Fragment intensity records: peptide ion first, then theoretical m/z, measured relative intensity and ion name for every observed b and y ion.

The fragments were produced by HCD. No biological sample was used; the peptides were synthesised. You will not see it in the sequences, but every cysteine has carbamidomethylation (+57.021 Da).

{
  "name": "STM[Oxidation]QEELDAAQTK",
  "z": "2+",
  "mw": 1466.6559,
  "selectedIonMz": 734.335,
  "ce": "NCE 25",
  "mz": [147.113,189.087,248.160,336.122,376.219,447.256,464.181,518.293,566.778,593.224,633.320,640.295,690.819,722.266,746.404,835.350,875.447,950.377,1004.490,1021.414,1092.451,1132.548,1220.510,1279.583,1321.558],
  "relInt": [5.4,3.3,18.5,8.6,15.4,16.9,13.1,20.0,1.7,16.9,34.0,100.0,12.2,9.9,30.7,8.0,46.1,5.2,40.9,5.4,6.7,39.6,4.2,6.0,2.0],
  "annotation": ["y1+","b2+","y2+","b3+","y3+","y4+","b4+","y5+","y10++","b5+","y6+","y11++","y12++","b6+","y7+","b7+","y8+","b8+","y9+","b9+","b10+","y10+","b11+","y11+","b12+"]
}

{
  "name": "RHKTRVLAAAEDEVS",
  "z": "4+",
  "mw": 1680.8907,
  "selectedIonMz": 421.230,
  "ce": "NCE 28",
  "mz": [106.050,205.118,321.538,345.217,368.896,411.911,446.285,450.253,481.804,517.323,523.310,552.841,617.362,674.876,739.397],
  "relInt": [28.1,4.1,1.2,2.2,9.4,4.8,1.9,8.8,4.8,23.9,2.1,35.6,39.5,100.0,62.6],
  "annotation": ["y1+","y2+","b8+++","b9+++","b10+++","b11+++","b7++","b12+++","b8++","b9++","b4+","b10++","b11++","b12++","b13++"]
}

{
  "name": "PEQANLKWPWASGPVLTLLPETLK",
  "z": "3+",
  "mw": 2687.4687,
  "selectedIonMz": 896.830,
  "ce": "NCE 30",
  "mz": [147.113,227.103,260.197,355.161,361.245,426.198,484.253,532.780,540.241,587.340,625.819,653.325,661.338,700.424,704.854,733.365,781.420,781.891,813.508,831.425,861.495,887.967,914.556,938.491,954.535,967.500,995.033,1027.640,1051.575,1064.552,1126.708,1223.761,1231.694,1280.782,1321.669,1367.814,1438.852,1465.722],
  "relInt": [14.4,43.3,6.4,39.8,12.6,21.9,6.0,11.2,15.3,98.1,7.6,29.9,25.2,41.1,16.4,22.9,26.6,9.1,37.3,34.2,41.5,25.1,100.0,19.7,24.9,43.4,12.3,61.3,16.2,14.7,12.2,37.6,26.3,24.8,14.6,35.5,24.3,14.8],
  "annotation": ["y1+","b2+","y2+","b3+","y3+","b4+","b8++","b9++","b5+","y5+","b10++","b6+","b11++","y6+","b12++","b13++","b7+","b14++","y7+","b15++","y16++","b16++","y8+","b17++","y17++","b8+","b18++","y9+","b19++","b9+","y10+","y11+","y22++","y12+","b11+","y13+","y14+","b13+"]
}

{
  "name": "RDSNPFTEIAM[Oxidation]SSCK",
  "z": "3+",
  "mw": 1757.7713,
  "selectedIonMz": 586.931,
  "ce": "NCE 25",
  "mz": [147.113,285.635,307.143,350.144,359.167,359.169,394.175,406.686,409.693,471.207,473.210,474.215,481.208,521.731,530.757,566.275,628.243,639.793,699.280,717.331,812.364,818.379,941.407,947.422,1042.454,1060.506],
  "relInt": [11.4,27.4,10.5,9.4,9.4,9.4,8.2,11.3,34.9,3.1,100.0,29.3,17.9,12.0,13.3,13.7,33.2,3.6,90.2,35.7,37.9,18.0,38.4,63.7,62.9,10.8],
  "annotation": ["y1+","b5++","y2+","y6++","b3+","b6++","y3+","y7++","b7++","y8++","b4+","b8++","y4+","y9++","b9++","b10++","y5+","b11++","y6+","b6+","y7+","b7+","y8+","b8+","y9+","b9+"]
}

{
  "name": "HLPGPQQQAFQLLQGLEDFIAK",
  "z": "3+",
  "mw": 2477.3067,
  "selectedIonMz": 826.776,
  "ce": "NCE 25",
  "mz": [147.113,218.150,251.150,479.249,552.783,593.329,616.812,673.354,722.372,729.896,793.926,822.436,835.456,892.477,957.490,1020.536,1133.620],
  "relInt": [10.9,11.3,20.1,18.4,11.4,11.7,64.4,100.0,17.8,38.0,18.7,28.1,21.9,79.2,18.8,43.7,27.9],
  "annotation": ["y1+","y2+","b2+","b9++","b10++","y5+","b11++","b12++","y6+","b13++","b14++","b15++","y7+","y8+","b9+","y9+","y10+"]
}

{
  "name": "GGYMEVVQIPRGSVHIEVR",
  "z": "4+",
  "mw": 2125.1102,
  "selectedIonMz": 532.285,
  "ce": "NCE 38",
  "mz": [175.119,274.187,278.114,327.190,403.230,497.291,516.314,530.314,575.328,618.317,631.870,653.373,695.899,745.434,794.968,859.489,896.495],
  "relInt": [36.7,39.8,43.0,15.3,18.1,14.9,17.6,4.7,66.9,4.6,46.9,9.4,100.0,99.6,50.3,28.0,10.7],
  "annotation": ["y1+","y2+","b3+","y5++","y3+","y13+++","y4+","y14+++","y10++","b17+++","y11++","y5+","y12++","y13++","y14++","y15++","y8+"]
}

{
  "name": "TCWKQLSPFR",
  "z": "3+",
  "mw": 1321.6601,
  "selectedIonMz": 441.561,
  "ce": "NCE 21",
  "mz": [175.119,210.124,253.640,262.086,310.182,322.187,352.663,374.211,409.205,419.240,438.259,448.165,452.721,506.272,531.298,576.260,611.313,619.356,704.318,747.415,817.403,904.435],
  "relInt": [4.1,16.5,8.3,30.2,1.2,3.6,5.3,1.9,11.3,100.0,8.3,4.5,21.4,38.4,65.7,5.5,24.1,15.2,11.6,10.3,4.0,2.1],
  "annotation": ["y1+","y3++","y4++","b2+","y5++","y2+","b5++","y6++","b6++","y3+","y7++","b3+","b7++","y4+","y8++","b4+","y9++","y5+","b5+","y6+","b6+","b7+"]
}

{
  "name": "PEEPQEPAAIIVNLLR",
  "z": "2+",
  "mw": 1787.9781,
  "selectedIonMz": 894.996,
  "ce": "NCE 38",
  "mz": [175.119,227.103,288.203,356.145,401.287,453.198,515.330,540.350,581.257,614.398,710.299,727.482,840.567,911.604,982.641,1079.693,1208.736,1336.795,1433.848,1562.890],
  "relInt": [10.5,38.1,1.1,32.4,2.3,2.5,5.4,2.0,4.6,6.1,4.2,13.9,9.8,10.1,7.4,100.0,21.1,5.5,34.5,2.8],
  "annotation": ["y1+","b2+","y2+","b3+","y3+","b4+","y4+","y10++","b5+","y5+","b6+","y6+","y7+","y8+","y9+","y10+","y11+","y12+","y13+","y14+"]
}

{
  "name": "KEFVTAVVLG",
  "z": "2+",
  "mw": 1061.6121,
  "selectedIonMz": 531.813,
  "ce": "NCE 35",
  "mz": [189.123,258.145,288.192,303.168,338.687,387.260,388.221,405.213,437.755,504.282,605.329,676.366,775.435,874.503],
  "relInt": [96.3,5.0,7.6,0.4,2.1,0.4,10.1,3.7,1.4,10.4,5.3,49.5,100.0,65.4],
  "annotation": ["y2+","b2+","y3+","b5++","b6++","y4+","b7++","b3+","b8++","b4+","b5+","b6+","b7+","b8+"]
}